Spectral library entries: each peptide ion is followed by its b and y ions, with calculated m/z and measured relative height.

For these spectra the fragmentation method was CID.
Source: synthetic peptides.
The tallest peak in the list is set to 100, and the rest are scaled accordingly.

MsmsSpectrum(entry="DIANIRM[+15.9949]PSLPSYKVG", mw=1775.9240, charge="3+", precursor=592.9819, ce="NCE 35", mz_array=[650.351,774.914,564.298,325.679,739.395,507.755,1127.588,625.832,527.282,547.781,682.374,763.435,229.118,474.263,553.298,737.872,683.383,300.155,415.713,830.419,382.221,414.198,801.919,1014.504,851.453,947.520,466.266,464.239,342.195,831.456,303.203,656.340,850.467,612.824,277.153,175.108,927.472,1094.555,1474.736], intensity_array=[100,98,94,42,27,20,18,16,16,16,14,12,9,8,7,5,5,5,5,5,4,4,4,4,4,3,3,2,2,2,2,2,1,1,1,1,1,1,1], annotation=["y6","y14^2","b10^2","y6^2","y13^2","b9^2","b10","y11^2","b5","y10^2","y12^2","y7","b2","y9^2","y5","b13^2","b6","b3","b7^2","b7","y7^2","b4","b14^2","b9","b15^2","y9","y4","b8^2","b6^2","y15^2","y3","b12^2","y8","b11^2","y5^2","y2","b8","y10","b13"])

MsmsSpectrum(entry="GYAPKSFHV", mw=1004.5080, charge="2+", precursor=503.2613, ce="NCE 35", mz_array=[444.722,714.393,393.219,357.700,221.092,292.129,785.430,751.377,489.246,255.145,617.341,888.436,474.751,402.214,309.174,389.182,604.309,517.277,259.142,376.192,245.126,948.494], intensity_array=[100,86,64,51,39,23,21,12,8,6,5,4,2,2,2,1,1,1,1,1,1,1], annotation=["b8^2","y6","y7^2","y6^2","b2","b3","y7","b7","y4","y2","y5","b8","y8^2","y3","y5^2","b4","b6","b5","b5^2","b7^2","y4^2","y8"])

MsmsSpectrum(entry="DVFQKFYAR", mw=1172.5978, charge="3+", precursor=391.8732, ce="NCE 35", mz_array=[480.259,215.103,383.200,409.219,406.724,246.156,342.695,278.648,175.119,556.288,362.171,309.666,618.325,464.732,205.113,490.230,765.393,500.250,684.383,529.793,928.456,959.510,812.441], intensity_array=[100,10,6,4,4,2,1,1,1,1,1,1,1,1,1,1,1,1,1,1,1,1,1], annotation=["y7^2","b2","b6^2","y3","y6^2","y2","y5^2","y4^2","y1","y4","b3","b5^2","b5","b7^2","y3^2","b4","b6","b8^2","y5","y8^2","b7","y7","y6"])